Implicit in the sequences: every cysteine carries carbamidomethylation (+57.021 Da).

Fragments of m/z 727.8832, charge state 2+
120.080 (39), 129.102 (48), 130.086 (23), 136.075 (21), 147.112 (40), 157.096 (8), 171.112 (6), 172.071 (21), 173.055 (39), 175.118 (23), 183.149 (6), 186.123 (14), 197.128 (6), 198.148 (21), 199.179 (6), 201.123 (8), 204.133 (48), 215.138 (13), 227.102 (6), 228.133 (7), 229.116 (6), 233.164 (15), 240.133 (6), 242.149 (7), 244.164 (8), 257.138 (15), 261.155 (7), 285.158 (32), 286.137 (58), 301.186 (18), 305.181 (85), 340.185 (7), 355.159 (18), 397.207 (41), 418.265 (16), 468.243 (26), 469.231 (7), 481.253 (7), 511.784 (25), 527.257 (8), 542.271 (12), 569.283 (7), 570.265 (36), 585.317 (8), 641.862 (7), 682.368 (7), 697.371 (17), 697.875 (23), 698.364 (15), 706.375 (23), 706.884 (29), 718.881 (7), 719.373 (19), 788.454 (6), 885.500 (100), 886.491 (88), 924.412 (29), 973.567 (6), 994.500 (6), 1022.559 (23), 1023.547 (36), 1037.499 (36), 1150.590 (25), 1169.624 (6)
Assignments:
y1 +K	147.11
y2 +G	204.13
y3 +T	305.18
y4 +I	418.27
y7 +EQL	788.45
y8 +P	885.50
y9 +H	1022.56
y9^2	511.78
y10 +F	1169.62
y10^2	585.32
y11^2 +L	641.86
b1 +[Carbamyl]-Q[Deamidated]	173.06
b2 +L	286.14
b4 +FH	570.27
b7 +PEQ	924.41
b8 +L	1037.50
b9 +I	1150.59
y1-18	129.10
y1-17	130.09
y2-18	186.12
a4	542.27
p-18^2	718.88
p-17^2	719.37
internal IT-18	197.13
internal IT	215.14
internal PE	227.10
internal QL	242.15
internal PEQ	355.16
internal PEQL	468.24
imm(F)	120.08
Peptide call: [Carbamyl]-Q[Deamidated]LFHPEQLITGK
Probability: 70%
Next best: [Carbamyl]-Q[Deamidated]IFHPEQLITGK - 30%
Mass alone cannot separate the I and L versions.

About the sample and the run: Sampled organism(s): Homo sapiens. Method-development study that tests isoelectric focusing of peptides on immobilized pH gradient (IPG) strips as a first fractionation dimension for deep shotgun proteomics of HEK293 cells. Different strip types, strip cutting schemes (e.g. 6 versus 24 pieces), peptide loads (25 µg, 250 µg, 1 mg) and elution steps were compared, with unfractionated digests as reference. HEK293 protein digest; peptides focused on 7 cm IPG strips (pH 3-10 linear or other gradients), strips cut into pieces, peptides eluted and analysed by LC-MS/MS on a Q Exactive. The sample: run type: fraction series; strain: HEK293; material: cells; dose: 1 mg peptide; fraction: 02. Digested with trypsin. Fragmentation: HCD.